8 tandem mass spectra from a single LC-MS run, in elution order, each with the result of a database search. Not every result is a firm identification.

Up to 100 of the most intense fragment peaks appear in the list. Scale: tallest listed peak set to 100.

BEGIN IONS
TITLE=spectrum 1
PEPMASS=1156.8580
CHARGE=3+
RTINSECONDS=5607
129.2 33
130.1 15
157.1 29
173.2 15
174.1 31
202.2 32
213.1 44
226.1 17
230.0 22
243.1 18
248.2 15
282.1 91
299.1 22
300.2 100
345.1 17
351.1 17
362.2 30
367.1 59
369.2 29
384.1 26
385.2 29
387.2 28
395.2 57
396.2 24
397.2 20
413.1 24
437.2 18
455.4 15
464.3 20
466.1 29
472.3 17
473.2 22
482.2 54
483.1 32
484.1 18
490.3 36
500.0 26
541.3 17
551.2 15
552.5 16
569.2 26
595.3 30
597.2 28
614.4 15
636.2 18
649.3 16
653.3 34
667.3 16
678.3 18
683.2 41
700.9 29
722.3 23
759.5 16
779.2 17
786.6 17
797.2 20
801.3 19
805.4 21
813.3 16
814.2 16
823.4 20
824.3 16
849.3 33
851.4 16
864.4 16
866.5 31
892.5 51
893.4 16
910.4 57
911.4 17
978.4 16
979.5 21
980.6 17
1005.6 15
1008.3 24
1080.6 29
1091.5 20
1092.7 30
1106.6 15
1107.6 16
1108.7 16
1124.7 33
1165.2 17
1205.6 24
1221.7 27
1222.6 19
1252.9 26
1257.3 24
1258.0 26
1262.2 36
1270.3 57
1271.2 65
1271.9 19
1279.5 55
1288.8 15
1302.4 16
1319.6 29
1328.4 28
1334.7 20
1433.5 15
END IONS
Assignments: 248.2 y2, 362.2 y3, 490.3 y4, 653.3 y5, 1008.3 y8, 1279.5 y23++, 1328.4 y24++, 202.2 b2, 299.1 b3, 614.4 b6, 814.2 b8, 129.2 y1-H2O, 345.1 y3-NH3, 472.3 y4-H2O, 722.3 y6-H3PO4, 910.4 y8-H3PO4, 282.1 b3-NH3, 174.1 a2, 473.2 y4-NH3 or a5
First choice: NSPDSISIPNSGANHGNENQNVTISTS(ph)YQNTK (confidence 35%); or NSPDSISIPNSGANHGNENQNVTIST(ph)SYQNTK (confidence 35%); or NSPDSISIPNSGANHGNENQNVTIS(ph)TSYQNTK (confidence 15%)
The peaks do not settle the modification site.
Protein match: Protein MAM3 (MAM3, Q12296); Location: 577-608

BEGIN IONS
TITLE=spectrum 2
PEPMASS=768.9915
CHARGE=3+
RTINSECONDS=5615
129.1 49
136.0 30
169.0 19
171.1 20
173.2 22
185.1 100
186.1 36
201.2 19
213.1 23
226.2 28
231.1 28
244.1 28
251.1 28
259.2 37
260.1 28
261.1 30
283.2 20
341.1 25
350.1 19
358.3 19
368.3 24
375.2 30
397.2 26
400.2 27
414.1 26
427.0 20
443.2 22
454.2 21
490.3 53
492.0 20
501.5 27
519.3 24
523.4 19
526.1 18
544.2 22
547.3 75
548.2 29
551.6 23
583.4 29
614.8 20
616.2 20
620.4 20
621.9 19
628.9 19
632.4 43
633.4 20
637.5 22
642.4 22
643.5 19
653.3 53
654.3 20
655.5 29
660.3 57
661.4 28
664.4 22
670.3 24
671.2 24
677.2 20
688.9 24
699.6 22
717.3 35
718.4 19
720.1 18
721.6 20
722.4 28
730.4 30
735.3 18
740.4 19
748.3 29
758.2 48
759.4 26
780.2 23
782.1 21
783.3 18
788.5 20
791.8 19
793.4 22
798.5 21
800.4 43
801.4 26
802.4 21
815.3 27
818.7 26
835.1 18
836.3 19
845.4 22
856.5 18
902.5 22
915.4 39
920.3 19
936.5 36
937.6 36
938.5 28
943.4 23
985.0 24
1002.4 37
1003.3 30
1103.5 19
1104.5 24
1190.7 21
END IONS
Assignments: 261.1 y2, 375.2 y3, 490.3 y4, 653.3 y5, 800.4 y6, 915.4 y7, 1002.4 y8, 1103.5 y9, 758.2 b6, 815.3 b7, 943.4 b8, 244.1 y2-NH3, 400.2 b4-H3PO4, 547.3 b5-H3PO4, 660.3 b6-H3PO4, 717.3 b7-H3PO4, 845.4 b8-H3PO4, 902.5 b9-H3PO4, 1104.5 b11-H3PO4, 129.1 a1 or y1-H2O, 136.0 imm. Y, 548.2 b5-H3PO4 iso1, 654.3 y5 iso1, 661.4 b6-H3PO4 iso1, 718.4 b7-H3PO4 iso1, 759.4 b6 iso1, 801.4 y6 iso1, 1003.3 y8 iso1
First choice: RS(ph)SSFLGQGDSTSDFYDNNK (confidence 50%); or RSSS(ph)FLGQGDSTSDFYDNNK (confidence 30%); or RSS(ph)SFLGQGDSTSDFYDNNK (confidence 15%)
The peaks do not settle the modification site.
Protein match: AP-2 complex subunit mu (APM4, Q99186); Location: 178-197

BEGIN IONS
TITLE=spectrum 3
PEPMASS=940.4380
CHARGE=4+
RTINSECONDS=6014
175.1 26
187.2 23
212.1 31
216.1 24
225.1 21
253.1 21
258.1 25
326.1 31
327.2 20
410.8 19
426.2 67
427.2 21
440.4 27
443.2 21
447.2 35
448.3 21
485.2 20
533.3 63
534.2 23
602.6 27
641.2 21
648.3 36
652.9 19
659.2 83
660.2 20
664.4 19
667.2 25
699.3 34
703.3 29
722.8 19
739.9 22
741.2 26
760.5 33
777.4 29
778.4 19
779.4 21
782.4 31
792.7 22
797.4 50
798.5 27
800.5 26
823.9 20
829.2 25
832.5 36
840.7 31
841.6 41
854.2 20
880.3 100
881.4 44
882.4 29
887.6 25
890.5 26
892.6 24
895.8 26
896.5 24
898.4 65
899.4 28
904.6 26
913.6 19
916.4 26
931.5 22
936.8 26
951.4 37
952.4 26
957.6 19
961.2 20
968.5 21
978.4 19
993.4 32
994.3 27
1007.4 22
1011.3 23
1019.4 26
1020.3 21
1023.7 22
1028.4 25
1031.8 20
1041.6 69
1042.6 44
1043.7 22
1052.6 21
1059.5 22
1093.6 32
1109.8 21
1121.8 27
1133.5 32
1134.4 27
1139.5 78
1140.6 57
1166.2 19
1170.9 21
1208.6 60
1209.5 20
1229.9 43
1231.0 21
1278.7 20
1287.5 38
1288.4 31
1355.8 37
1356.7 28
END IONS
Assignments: 175.1 y1, 533.3 y4, 648.3 y5, 777.4 y6, 890.5 y7, 1019.4 y8, 1133.5 y9, 1170.9 y20++, 1278.7 y22++, 216.1 b2, 951.4 b9, 602.6 b11++, 1093.6 b20++, 1121.8 y20-H3PO4++, 1355.8 y24-H3PO4++, 534.2 y4 iso1, 952.4 b9 iso1, 1020.3 y8 iso1, 1134.4 y9 iso1
First choice: NTSHSITPIHDESTSASRS(ph)PEPTINELEDQMVR (confidence 35%); or NTSHSITPIHDESTSAS(ph)RSPEPTINELEDQMVR (confidence 20%); or NTSHSITPIHDESTS(ph)ASRSPEPTINELEDQMVR (confidence 10%); or NTSHSITPIHDEST(ph)SASRSPEPTINELEDQMVR (confidence 10%)
The peaks do not settle the modification site.

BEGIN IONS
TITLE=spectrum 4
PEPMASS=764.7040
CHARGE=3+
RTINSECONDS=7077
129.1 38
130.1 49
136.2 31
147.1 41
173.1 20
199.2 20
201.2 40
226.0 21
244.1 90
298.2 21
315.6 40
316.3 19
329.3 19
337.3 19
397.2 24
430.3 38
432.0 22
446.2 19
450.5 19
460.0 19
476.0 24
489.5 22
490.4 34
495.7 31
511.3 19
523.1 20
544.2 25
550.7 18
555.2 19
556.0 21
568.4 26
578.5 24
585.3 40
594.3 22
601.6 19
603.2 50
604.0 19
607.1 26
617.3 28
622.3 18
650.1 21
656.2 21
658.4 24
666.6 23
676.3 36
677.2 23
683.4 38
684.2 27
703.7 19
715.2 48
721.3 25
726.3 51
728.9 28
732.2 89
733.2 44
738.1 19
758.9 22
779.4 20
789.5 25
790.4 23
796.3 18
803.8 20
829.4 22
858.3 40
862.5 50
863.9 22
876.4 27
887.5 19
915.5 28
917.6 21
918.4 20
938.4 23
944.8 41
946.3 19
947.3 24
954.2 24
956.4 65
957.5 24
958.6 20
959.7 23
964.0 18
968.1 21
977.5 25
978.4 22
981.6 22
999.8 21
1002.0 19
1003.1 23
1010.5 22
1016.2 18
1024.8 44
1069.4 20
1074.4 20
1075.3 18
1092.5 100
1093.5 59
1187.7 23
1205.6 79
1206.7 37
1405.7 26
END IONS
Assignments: 147.1 y1, 862.5 y7, 977.5 y8, 1092.5 y9, 1205.6 y10, 603.2 y10++, 1405.7 y12, 703.7 y12++, 887.5 b7, 544.2 b9++, 658.4 b11++, 129.1 y1-H2O, 676.3 b6-H3PO4, 876.4 b8-H3PO4, 956.4 b8-H2O, 968.1 b17-H3PO4++, 1024.8 b18-H3PO4++, 732.2 precursor-H3PO4+++, 758.9 precursor-H2O+++, 957.5 b8-H2O iso1, 1093.5 y9 iso1, 1206.7 y10 iso1
First choice: ERSSS(ph)FISILDDETRDTLK (confidence 50%); or ERSS(ph)SFISILDDETRDTLK (confidence 25%); or ERS(ph)SSFISILDDETRDTLK (confidence 20%)
The peaks do not settle the modification site.
Protein match: Uridine kinase (URK1, P27515); Location: 10-28

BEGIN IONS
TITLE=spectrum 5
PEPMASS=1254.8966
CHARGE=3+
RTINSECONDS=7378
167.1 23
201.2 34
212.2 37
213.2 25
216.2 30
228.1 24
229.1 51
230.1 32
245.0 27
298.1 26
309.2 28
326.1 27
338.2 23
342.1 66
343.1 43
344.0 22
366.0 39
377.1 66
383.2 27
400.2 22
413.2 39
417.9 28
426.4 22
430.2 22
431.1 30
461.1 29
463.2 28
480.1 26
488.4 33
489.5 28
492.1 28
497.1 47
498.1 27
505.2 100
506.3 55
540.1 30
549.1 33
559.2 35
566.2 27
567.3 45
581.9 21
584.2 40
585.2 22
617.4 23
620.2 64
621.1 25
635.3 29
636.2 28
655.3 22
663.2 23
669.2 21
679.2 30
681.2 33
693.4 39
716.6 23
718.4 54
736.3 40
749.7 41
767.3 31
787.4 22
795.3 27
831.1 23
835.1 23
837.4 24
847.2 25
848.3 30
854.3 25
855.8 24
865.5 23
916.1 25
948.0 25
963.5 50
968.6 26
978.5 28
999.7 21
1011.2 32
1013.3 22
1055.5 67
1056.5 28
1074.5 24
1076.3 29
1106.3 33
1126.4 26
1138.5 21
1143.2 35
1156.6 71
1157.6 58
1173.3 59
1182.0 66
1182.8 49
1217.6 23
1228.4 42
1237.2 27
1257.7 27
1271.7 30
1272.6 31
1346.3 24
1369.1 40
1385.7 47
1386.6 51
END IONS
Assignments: 505.2 y4, 620.2 y5, 767.3 y6, 854.3 y7, 968.6 y8, 1055.5 y9, 1156.6 y10, 1271.7 y11, 1385.7 y12, 693.4 y12++, 1076.3 y18++, 1182.0 y20++, 400.2 b4, 1272.6 b12, 837.4 y7-NH3, 1138.5 y10-H2O, 383.2 b4-NH3, 621.1 y5 iso1, 1056.5 y9 iso1, 1157.6 y10 iso1, 1386.6 y12 iso1
First choice: GNNNNSIDDINTQPDEFNDFLNDTSNSFDTTRK (confidence 90%)
Intensity explained: 26%; Bond coverage: 13 of 32; Protein match: ADP-ribosylation factor GTPase-activating protein GLO3 (GLO3, P38682); Location: 301-333

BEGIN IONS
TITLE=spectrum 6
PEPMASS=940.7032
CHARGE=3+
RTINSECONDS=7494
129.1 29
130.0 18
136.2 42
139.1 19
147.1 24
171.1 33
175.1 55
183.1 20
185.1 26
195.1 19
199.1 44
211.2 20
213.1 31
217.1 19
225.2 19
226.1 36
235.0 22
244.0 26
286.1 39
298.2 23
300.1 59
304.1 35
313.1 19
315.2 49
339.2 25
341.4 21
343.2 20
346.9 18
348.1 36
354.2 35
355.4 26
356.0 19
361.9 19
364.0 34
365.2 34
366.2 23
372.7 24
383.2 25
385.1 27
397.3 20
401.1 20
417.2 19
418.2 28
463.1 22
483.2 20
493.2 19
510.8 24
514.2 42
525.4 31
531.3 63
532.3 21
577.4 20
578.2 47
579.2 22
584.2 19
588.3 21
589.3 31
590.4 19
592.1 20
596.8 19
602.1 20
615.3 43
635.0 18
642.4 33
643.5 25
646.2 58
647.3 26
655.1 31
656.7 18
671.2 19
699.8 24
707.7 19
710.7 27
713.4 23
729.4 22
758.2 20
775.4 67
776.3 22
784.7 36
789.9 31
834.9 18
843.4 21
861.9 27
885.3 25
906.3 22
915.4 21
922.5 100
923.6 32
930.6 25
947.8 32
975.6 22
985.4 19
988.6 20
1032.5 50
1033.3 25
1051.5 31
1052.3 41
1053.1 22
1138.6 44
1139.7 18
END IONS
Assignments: 175.1 y1, 304.1 y2, 417.2 y3, 531.3 y4, 646.2 y5, 775.4 y6, 922.5 y7, 1051.5 y8, 1138.6 y9, 710.7 y11++, 1032.5 y16++, 244.0 b2, 418.2 b4, 784.7 b13++, 885.3 b15++, 313.1 b3-H2O, 401.1 b4-NH3, 136.2 imm. Y, 532.3 y4 iso1, 647.3 y5 iso1, 776.3 y6 iso1, 923.6 y7 iso1, 1139.7 y9 iso1
First choice: ENSSELPDSYDYS(ph)DSEFEDNLER (confidence 50%); or ENSSELPDS(ph)YDYSDSEFEDNLER (confidence 20%); or ENSSELPDSYDY(ph)SDSEFEDNLER (confidence 10%); or ENSSELPDSY(ph)DYSDSEFEDNLER (confidence 5%)
The peaks do not settle the modification site.
Protein match: Bud site selection protein 14 (BUD14, P27637); Location: 148-170

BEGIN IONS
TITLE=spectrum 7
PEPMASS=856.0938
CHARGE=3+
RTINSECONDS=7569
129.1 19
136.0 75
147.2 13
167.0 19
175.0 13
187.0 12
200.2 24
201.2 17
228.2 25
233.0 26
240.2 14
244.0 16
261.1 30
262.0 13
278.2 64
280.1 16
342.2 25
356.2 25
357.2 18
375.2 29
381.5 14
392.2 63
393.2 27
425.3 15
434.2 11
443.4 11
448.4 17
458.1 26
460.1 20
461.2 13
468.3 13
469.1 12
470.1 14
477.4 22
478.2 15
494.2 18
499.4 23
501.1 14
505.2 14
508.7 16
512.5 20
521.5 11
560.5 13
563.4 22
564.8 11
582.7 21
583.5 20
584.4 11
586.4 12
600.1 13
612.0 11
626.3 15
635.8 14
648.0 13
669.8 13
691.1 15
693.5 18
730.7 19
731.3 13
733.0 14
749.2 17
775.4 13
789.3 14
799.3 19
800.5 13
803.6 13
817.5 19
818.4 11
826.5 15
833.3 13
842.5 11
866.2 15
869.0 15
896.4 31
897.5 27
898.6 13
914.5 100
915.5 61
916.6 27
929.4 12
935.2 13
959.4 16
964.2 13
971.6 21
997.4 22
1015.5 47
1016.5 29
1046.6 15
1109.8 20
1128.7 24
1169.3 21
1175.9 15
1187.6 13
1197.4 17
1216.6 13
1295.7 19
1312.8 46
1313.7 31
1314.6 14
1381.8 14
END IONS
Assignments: 175.0 y1, 375.2 y3, 817.5 y7, 914.5 y8, 1015.5 y9, 1128.7 y10, 564.8 y10++, 1312.8 y12, 278.2 b2, 392.2 b3, 505.2 b4, 1381.8 y13-H3PO4, 261.1 b2-NH3, 842.5 b8-H2O, 826.5 b16-H3PO4++, 136.0 imm. Y, 818.4 y7 iso1, 915.5 y8 iso1, 1016.5 y9 iso1, 1313.7 y12 iso1
First choice: YNNIINAGLNS(ph)PSLTPSFAHLSR (confidence 95%)
Intensity explained: 35%; Bond coverage: 10 of 22; Protein match: Protein ROD1 (ROD1, Q02805); Location: 592-614

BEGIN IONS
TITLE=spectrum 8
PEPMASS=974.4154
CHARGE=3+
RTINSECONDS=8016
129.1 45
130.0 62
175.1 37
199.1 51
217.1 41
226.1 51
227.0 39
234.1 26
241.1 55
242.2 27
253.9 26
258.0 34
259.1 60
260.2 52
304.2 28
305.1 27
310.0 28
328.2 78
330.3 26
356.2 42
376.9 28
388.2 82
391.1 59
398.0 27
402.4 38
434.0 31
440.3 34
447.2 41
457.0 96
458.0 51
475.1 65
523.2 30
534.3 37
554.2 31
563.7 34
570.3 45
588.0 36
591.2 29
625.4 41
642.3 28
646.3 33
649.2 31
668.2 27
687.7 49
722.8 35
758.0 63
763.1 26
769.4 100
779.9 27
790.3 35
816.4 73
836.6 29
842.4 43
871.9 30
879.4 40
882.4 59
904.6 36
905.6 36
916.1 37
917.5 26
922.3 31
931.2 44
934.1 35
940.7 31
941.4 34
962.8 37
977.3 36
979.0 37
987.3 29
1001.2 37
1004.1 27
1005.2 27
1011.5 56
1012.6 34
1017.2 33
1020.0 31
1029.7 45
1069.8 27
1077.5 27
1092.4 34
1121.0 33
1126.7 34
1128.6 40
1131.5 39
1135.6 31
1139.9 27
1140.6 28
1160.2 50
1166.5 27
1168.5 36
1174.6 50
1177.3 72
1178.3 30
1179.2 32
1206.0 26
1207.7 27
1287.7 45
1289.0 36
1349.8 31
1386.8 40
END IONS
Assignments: 175.1 y1, 304.2 y2, 391.1 y3, 554.2 y4, 668.2 y5, 769.4 y6, 882.4 y7, 1011.5 y8, 1174.6 y9, 1029.7 y16++, 130.0 b1, 259.1 b2, 388.2 b3, 475.1 b4, 1135.6 b19-H3PO4++, 1012.6 y8 iso1
First choice: (ac)-SEESLFESS(ph)PQKM(ox)EYEITNYSER (confidence 80%); or (ac)-SEESLFES(ph)SPQKM(ox)EYEITNYSER (confidence 20%)
The peaks do not settle the modification site.
Protein match: Acetyl-CoA carboxylase (ACC1, Q00955); Location: 2-24

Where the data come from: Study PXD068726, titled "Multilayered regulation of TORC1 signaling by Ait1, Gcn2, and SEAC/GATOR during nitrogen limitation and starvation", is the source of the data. Sample organism: Saccharomyces cerevisiae. The study examines how the TORC1 regulators Ait1, Gcn2 and SEAC/GATOR tune TORC1 signalling in budding yeast as cells shift from glutamine to proline medium and then to complete nitrogen starvation. Phosphoproteomics, with total protein measured from the enrichment flow-through, is compared across mutant strains and nitrogen conditions. Cleavage enzyme: trypsin. Acquired on Orbitrap Fusion Lumos. Fragment m/z values are accurate only to about 0.5.